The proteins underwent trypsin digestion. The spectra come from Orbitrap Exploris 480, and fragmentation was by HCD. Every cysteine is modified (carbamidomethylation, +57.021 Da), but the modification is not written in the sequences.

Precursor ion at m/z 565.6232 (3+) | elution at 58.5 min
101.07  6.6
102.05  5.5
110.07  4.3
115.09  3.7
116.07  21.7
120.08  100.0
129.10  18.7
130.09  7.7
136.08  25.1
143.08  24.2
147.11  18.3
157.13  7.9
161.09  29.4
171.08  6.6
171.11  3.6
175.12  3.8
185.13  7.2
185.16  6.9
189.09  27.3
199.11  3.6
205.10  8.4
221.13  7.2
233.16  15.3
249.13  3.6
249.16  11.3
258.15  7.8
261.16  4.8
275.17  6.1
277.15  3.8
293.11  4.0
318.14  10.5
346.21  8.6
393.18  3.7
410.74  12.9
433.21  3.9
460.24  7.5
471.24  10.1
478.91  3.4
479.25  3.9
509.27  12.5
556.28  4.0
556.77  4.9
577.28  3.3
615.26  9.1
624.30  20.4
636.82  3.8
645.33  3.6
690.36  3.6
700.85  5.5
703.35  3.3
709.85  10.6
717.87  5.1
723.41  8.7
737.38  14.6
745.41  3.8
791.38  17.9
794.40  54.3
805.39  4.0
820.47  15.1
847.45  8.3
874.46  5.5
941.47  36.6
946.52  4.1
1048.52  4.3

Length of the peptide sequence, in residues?
The peptide has 14 residues.

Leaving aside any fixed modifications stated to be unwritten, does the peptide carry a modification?
Modifications to report: none.

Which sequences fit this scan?
IYEQIDKDLTEAEK
How sure: almost certain, 99%
Competing matches: none

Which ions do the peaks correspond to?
{"101.07": "immonium Q", "102.05": "immonium E", "129.10": "y1-H2O", "130.09": "y1-NH3", "136.08": "immonium Y", "147.11": "y1", "249.16": "a2", "258.15": "y2-H2O", "277.15": "b2", "577.28": "y5", "636.82": "y11-NH3^2+", "645.33": "y11^2+", "690.36": "y6", "700.85": "y12-H2O^2+", "709.85": "y12^2+", "791.38": "y13^2+", "805.39": "y7", "1048.52": "y9"}
Apparently also in the isolation window: STFGLDYAQK/2 at m/z 565.28, with b2 189.09, y2 275.17, y3 346.21, b4 393.18, y4 509.27, y5 624.30, y6 737.38, y7 794.40, y8 941.47